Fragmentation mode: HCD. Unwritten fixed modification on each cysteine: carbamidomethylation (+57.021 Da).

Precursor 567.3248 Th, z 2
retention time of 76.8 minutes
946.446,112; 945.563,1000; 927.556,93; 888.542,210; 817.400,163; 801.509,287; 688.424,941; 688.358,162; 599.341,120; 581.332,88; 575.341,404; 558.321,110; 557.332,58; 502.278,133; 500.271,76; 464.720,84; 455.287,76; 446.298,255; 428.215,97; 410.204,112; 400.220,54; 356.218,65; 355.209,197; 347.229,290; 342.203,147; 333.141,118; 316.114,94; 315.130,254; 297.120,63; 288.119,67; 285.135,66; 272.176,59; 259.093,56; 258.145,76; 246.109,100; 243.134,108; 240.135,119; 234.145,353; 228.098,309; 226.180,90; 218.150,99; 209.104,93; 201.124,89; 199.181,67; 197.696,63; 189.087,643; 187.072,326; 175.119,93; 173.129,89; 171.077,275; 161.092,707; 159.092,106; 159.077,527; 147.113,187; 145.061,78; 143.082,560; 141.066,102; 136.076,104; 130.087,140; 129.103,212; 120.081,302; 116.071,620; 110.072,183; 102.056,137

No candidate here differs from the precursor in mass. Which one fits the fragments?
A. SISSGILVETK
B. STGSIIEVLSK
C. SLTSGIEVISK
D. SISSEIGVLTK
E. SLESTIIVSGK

Answer: B
Counting the matched b and y ions gives 2 for A, 13 for B, 8 for C, 2 for D and 2 for E.

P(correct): 0.99
What each peak is:
- 147.11: y(1) +K
- 234.15: y(2) +S
- 347.23: y(3) +L
- 446.30: y(4) +V
- 575.34: y(5) +E
- 688.42: y(6) +I
- 801.51: y(7) +I
- 888.54: y(8) +S
- 945.56: y(9) +G
- 189.09: b(2) +ST
- 246.11: b(3) +G
- 333.14: b(4) +S
- 688.36: b(7) +IIE
- 129.10: y(1)-H2O
- 130.09: y(1)-NH3
- 557.33: y(5)-H2O
- 927.56: y(9)-H2O
- 171.08: b(2)-H2O
- 228.10: b(3)-H2O
- 315.13: b(4)-H2O
- 428.22: b(5)-H2O
- 161.09: a(2)
- 558.32: precursor-H2O(2+)
- 141.07: int. TG-H2O
- 145.06: int. GS
- 159.08: int. TG
- 173.13: int. SI-CO
- 201.12: int. SI
- 240.14: int. GSI-H2O
- 243.13: int. IE
- 258.15: int. GSI
- 342.20: int. IEV
- 356.22: int. IIE
- 455.29: int. IIEV
- 102.06: immonium E